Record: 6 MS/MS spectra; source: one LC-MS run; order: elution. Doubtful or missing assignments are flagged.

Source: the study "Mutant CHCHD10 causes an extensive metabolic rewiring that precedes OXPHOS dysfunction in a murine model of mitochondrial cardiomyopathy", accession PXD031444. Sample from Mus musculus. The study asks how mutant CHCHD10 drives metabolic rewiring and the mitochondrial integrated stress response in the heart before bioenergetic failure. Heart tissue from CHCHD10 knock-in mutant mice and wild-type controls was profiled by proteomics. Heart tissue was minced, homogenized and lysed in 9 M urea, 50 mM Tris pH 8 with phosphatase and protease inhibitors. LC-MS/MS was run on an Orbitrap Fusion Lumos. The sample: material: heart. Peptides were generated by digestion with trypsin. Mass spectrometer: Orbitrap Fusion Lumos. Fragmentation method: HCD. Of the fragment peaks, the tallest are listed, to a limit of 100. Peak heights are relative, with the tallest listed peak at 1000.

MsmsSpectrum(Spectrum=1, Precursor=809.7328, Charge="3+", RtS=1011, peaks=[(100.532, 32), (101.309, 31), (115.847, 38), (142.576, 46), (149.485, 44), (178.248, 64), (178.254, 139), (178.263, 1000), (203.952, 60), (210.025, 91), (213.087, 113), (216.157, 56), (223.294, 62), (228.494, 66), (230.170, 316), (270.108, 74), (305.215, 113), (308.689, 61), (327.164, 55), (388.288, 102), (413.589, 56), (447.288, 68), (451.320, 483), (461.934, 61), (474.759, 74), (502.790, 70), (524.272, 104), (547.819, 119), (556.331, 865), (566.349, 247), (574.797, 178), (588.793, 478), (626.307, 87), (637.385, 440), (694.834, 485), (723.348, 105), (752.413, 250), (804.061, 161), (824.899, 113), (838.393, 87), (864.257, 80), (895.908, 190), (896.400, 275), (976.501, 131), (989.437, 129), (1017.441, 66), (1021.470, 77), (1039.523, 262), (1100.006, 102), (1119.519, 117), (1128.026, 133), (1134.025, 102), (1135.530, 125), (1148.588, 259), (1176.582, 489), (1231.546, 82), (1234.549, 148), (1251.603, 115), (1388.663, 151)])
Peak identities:
mz,ion
451.320,y1
566.349,y2
637.385,y3
752.413,y4
1039.523,y7
1251.603,y9
626.307,y9++
976.501,b5
524.272,b6++
1176.582,b7
588.793,b7++
1388.663,b9
694.834,b9++
723.348,b10++
838.393,b12++
895.908,b13++
1148.588,a7
804.061,precursor-NH3+++
213.087,internal PD
270.108,internal PDG
305.215,tag ion
First choice: [TMTpro]-Q[Deamidated]REEQAEPDGTEDADK[TMTpro]
Est. probability: 0.60
Next best: [TMTpro]-QREEQ[Deamidated]AEPDGTEDADK[TMTpro] (prob. 0.40)
Positional isomers that this scan does not fully resolve.
Protein match: Myosin-6 (Myh6, Q02566) | Measured neutral mass: 2426.177 Da

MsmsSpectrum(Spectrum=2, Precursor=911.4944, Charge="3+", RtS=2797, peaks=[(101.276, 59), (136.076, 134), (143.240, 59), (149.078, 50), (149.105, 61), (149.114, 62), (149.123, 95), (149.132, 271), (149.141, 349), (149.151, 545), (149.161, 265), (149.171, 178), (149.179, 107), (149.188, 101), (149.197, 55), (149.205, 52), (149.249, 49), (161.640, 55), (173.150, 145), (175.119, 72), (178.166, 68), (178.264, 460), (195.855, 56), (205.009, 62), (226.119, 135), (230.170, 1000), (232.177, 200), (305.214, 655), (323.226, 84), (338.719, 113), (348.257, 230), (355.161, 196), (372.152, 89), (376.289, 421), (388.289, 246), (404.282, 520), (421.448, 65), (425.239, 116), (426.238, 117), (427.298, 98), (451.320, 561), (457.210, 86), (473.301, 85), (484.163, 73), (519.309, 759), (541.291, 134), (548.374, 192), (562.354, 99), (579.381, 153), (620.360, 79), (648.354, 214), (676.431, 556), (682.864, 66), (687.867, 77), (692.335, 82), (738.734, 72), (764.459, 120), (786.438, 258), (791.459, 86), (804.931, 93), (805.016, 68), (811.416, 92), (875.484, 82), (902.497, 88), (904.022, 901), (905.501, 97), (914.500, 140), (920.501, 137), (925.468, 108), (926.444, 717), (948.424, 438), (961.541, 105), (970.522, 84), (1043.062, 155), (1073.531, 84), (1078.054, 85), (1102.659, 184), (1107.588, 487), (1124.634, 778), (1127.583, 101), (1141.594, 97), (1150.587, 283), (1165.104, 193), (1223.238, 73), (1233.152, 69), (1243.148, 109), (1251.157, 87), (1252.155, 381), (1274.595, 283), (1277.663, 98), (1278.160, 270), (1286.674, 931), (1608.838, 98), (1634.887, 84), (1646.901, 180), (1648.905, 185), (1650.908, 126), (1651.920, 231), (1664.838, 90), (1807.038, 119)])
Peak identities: nothing assigned
First choice: no confident match
Measured neutral mass: 2731.461 Da

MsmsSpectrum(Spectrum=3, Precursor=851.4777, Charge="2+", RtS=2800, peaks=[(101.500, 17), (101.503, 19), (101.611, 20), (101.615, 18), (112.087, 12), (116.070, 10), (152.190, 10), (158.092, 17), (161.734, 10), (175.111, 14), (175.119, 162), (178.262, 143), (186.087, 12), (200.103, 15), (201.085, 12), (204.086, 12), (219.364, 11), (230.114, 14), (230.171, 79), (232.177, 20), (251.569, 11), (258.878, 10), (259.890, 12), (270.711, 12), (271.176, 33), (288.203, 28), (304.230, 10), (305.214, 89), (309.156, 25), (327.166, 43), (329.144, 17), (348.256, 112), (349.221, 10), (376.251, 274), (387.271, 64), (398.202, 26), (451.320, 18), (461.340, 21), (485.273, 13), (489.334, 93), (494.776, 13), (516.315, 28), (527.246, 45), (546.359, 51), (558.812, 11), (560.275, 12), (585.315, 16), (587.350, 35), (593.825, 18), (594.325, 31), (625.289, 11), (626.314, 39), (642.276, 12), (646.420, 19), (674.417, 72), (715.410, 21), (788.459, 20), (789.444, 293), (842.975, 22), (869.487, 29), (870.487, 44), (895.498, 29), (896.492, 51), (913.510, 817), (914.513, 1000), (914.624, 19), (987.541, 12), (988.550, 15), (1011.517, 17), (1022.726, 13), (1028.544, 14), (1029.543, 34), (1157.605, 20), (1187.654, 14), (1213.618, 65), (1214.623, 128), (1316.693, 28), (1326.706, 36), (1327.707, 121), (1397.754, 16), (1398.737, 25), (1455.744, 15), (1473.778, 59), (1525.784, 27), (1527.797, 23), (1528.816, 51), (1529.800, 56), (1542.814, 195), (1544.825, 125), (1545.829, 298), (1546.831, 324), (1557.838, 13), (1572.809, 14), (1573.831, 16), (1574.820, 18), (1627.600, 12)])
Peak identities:
mz,ion
175.119,y1
288.203,y2
387.271,y3
516.315,y4
587.350,y5
715.410,y6
913.510,y8
1028.544,y9
1213.618,y11
1326.706,y12
376.251,b1
489.334,b2
546.359,b3
674.417,b4
789.444,b5
987.541,b7
158.092,y1-NH3
271.176,y2-NH3
895.498,y8-H2O
896.492,y8-NH3
1011.517,y9-NH3
348.256,a1
461.340,a2
646.420,a4
309.156,internal PTQ-H2O
327.166,internal PTQ
329.144,internal QAE
398.202,internal PTQA
527.246,internal PTQAE
626.314,internal PTQAEV
112.087,imm. R-NH3
305.214,tag ion
988.550,b7 13C
First choice: [TMTpro]-ALGQN[Deamidated]PTQAEVLR
Est. probability: 0.99
Cleavages seen: 11 of 12 | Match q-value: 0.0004 | Protein match: Myosin light chain 3 (Myl3, P09542) | Measured neutral mass: 1700.941 Da | Order not shown by the fragments: P6-T7

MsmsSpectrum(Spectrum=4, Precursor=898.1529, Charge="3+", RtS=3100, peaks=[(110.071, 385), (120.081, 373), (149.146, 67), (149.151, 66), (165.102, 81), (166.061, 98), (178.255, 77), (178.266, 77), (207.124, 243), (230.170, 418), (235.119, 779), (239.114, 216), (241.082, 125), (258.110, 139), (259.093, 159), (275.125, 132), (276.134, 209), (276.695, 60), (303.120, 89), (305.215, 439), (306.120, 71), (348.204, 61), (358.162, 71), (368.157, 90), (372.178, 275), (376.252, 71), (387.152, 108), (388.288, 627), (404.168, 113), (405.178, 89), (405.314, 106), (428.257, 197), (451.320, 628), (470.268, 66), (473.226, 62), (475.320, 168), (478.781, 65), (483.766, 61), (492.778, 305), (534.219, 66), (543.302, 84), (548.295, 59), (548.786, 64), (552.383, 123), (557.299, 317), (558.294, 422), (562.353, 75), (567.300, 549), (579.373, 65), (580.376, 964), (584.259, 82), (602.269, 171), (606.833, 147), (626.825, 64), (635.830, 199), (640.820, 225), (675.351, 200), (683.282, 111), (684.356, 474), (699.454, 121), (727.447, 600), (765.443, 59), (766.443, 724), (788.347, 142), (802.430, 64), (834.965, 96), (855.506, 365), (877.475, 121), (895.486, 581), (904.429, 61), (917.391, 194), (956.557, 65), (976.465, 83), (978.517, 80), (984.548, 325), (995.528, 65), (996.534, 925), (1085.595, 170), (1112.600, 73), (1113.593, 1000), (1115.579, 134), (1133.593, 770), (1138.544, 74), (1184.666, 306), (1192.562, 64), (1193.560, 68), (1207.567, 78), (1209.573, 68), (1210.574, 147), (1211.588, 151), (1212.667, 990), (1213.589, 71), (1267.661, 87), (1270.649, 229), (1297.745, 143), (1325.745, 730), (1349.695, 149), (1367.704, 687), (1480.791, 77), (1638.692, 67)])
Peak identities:
mz,ion
451.320,y1
766.443,y3
895.486,y4
996.534,y5
1133.593,y6
567.300,y6++
1270.649,y7
635.830,y7++
1367.704,y8
684.356,y8++
1480.791,y9
580.376,b2
727.447,b3
855.506,b4
428.257,b4++
984.548,b5
492.778,b5++
1113.593,b6
557.299,b6++
1212.667,b7
606.833,b7++
1325.745,b8
562.353,y2-H2O
877.475,y4-H2O
978.517,y5-H2O
1115.579,y6-H2O
558.294,y6-H2O++
626.825,y7-H2O++
1349.695,y8-H2O
675.351,y8-H2O++
548.295,b6-H2O++
548.786,b6-NH3++
405.314,a1
552.383,a2
699.454,a3
956.557,a5
1085.595,a6
1184.666,a7
1297.745,a8
207.124,internal PH-CO
235.119,internal PH
239.114,internal HT
241.082,internal EE-H2O
258.110,internal QE
259.093,internal EE
275.125,internal HH
276.134,internal FQ
348.204,internal IPH
358.162,internal EEV
368.157,internal HTE
372.178,internal PHH
387.152,internal QEE
405.178,internal FQE
473.226,internal PHHT
534.219,internal FQEE
602.269,internal PHHTE
788.347,internal PHHTEW
110.071,imm. H
120.081,imm. F
305.215,tag ion
First choice: K[TMTpro]FFQEEVIPHHTEWEK[TMTpro]
Est. probability: 0.95
Cleavages seen: 13 of 15 | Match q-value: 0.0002 | Protein match: Long-chain specific acyl-CoA dehydrogenase, mitochondrial (Acadl, P51174) | Measured neutral mass: 2691.437 Da | Order not shown by the fragments: K1-F2, W14-E15

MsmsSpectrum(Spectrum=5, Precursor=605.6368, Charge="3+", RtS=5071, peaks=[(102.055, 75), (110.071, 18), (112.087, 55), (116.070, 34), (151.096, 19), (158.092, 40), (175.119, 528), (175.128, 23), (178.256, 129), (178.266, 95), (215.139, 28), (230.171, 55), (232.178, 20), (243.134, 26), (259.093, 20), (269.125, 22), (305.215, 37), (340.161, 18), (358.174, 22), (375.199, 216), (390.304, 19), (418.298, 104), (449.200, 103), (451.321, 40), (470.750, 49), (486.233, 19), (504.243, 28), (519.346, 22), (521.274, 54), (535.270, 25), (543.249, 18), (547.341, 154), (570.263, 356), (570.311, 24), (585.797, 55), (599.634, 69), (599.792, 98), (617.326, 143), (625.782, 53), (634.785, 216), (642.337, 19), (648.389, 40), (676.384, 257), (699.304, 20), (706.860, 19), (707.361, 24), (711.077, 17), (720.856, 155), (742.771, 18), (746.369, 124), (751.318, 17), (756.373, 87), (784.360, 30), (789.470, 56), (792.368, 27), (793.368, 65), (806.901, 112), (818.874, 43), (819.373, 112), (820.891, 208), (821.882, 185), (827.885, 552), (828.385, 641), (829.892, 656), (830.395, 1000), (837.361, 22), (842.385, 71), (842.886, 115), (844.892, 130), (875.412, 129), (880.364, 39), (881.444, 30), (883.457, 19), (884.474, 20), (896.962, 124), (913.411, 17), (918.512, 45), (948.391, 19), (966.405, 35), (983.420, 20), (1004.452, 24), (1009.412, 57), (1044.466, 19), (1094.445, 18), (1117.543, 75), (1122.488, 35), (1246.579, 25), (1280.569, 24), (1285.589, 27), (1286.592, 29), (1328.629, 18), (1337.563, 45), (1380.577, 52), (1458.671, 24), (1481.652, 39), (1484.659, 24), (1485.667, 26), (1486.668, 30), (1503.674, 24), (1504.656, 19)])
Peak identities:
mz,ion
175.119,y1
375.199,y3
504.243,y4
617.326,y5
746.369,y6
875.412,y7
570.263,y9++
634.785,y10++
699.304,y11++
418.298,b1
547.341,b2
676.384,b3
789.470,b4
158.092,y1-NH3
358.174,y3-NH3
486.233,y4-H2O
1009.412,y8-NH3
1122.488,y9-NH3
625.782,y10-H2O++
1380.577,y11-NH3
390.304,a1
519.346,a2
648.389,a3
599.634,precursor-H2O+++
102.055,imm. E
112.087,imm. R-NH3
305.215,tag ion
First choice: [TMTpro]-IEELEEEIEAER, carrying a sodium ion in place of a proton (+21.982 Da) at an undetermined site
Est. probability: 0.45
Next best: [TMTpro]-IEELEEELEAER with a sodium ion in place of a proton (+21.982 Da) (unlocalised) (prob. 0.45)
The I/L forms fit the peaks equally well.
Measured neutral mass: 1813.889 Da

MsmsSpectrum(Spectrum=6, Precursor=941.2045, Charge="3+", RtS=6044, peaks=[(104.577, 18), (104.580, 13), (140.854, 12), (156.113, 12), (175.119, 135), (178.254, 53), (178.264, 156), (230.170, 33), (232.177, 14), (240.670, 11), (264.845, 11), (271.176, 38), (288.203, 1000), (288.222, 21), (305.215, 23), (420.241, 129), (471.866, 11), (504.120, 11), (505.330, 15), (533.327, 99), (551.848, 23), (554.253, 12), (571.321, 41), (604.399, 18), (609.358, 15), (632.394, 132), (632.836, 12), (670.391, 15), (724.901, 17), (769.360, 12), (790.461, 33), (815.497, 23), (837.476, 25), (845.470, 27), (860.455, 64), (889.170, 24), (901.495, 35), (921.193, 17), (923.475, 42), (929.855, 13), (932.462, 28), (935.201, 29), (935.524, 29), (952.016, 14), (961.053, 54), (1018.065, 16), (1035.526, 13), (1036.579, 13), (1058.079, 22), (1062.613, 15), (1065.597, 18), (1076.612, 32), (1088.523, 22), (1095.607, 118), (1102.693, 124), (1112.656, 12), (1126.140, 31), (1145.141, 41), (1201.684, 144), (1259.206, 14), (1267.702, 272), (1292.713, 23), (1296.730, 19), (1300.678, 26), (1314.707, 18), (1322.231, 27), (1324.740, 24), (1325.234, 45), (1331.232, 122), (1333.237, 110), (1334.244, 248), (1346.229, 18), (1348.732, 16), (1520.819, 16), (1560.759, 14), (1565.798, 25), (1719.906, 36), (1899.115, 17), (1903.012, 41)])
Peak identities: nothing assigned
First choice: no confident match
Measured neutral mass: 2820.592 Da